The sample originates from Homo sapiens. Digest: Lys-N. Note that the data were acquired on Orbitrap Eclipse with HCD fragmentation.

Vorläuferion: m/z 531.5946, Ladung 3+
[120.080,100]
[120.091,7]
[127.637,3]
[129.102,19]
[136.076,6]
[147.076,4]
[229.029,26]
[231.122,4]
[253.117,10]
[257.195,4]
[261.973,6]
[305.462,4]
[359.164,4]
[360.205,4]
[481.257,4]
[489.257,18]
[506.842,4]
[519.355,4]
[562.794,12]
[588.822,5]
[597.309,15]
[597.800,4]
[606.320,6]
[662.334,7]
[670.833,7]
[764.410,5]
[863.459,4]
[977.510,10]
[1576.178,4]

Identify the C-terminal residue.
Serine, S.

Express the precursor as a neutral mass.
Neutral mass: 1591.762 Da; formula: (m/z − 1.00728) × 3.

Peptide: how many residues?
Its length is 14 residues.

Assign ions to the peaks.
y2 +FS = 253.117; b2 +KK = 257.195; b2^2 = 129.102; b7 = 764.410; b8 +V = 863.459; b9 +N = 977.510; b9^2 = 489.257; b10^2 +F = 562.794; b11^2 +S = 606.320; b12^2 +E = 670.833; b11-18^2 = 597.309; b11-17^2 = 597.800; immonium F = 120.080

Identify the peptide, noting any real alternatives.
KKHPDASVNFSEFS
ID confidence: 99%
Other possibilities: none in contention

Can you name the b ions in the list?
b2, b7, b8, b9, b10, b11 and b12.

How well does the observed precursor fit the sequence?
The m/z calculates to 531.5950, so the error is -0.7 ppm.